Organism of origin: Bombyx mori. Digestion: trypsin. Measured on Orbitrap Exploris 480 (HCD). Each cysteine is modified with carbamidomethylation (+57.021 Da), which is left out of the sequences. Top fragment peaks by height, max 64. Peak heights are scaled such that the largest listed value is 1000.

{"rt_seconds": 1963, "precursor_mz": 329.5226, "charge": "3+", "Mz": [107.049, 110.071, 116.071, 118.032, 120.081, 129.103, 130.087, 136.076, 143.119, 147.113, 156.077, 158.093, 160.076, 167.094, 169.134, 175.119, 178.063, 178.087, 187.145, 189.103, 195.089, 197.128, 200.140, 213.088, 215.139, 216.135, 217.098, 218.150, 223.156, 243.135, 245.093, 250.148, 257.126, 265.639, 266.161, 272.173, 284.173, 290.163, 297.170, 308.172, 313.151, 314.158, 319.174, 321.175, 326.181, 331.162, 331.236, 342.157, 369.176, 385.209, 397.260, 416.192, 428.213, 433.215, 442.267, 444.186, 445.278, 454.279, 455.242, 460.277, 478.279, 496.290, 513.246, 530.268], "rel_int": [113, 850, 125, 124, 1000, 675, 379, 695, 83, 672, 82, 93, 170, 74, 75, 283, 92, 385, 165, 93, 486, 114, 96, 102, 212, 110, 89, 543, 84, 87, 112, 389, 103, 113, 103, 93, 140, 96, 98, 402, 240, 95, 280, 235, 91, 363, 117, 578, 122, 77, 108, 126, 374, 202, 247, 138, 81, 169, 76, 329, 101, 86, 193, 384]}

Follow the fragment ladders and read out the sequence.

The neutral mass calculated from the precursor m/z 329.5226 and charge 3+ is 985.546 Da.

y series | from C-terminus | start H2O + H+ (19.018):
y1 147.113: +128.095 = K
y2 218.150: +71.037 = A
y3 331.236: +113.086 = L/I
y4 460.277: +129.041 = E
Between the last y ion and the whole peptide (MH+): 526.28 = a gap, left open

b ladder, read from the N-terminal end, beginning with a proton (1.007):
b2 216.135: +215.128 = a gap that may be K + S (this step gives no order)
b3 331.162: +115.027 = D
b4 428.213: +97.051 = P

b 428.213 plus y 460.277 differs from the neutral mass plus two protons by 99.07 = V

So far the sequence reads <gap 215.128>DPVELAK, with masses in place of the unread parts. L stands for leucine or isoleucine, which have the same mass.

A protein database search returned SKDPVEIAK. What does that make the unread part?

215.128: SK, 215.127 by calculation
Its calculated mass is 985.544 Da, and the precursor gives 985.546.

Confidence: 99%
Labelled peaks: 129.103 [y(1)-H2O] | 147.113 [y(1)] | 218.150 [y(2)] | 130.087 [y(1)-NH3] | 428.213 [b(4)] | 331.162 [b(3)] | 460.277 [y(4)] | 442.267 [y(4)-H2O] | 313.151 [b(3)-H2O] | 331.236 [y(3)] | 216.135 [b(2)] | 200.140 [y(2)-H2O] | 385.209 [b(7)++]
Probable second peptide in the scan: FGHIPNGSR/3 at m/z 328.84, with 175.119 [y(1)] | 319.174 [y(3)] | 342.157 [b(3)] | 433.215 [y(4)] | 455.242 [b(4)] | 530.268 [y(5)]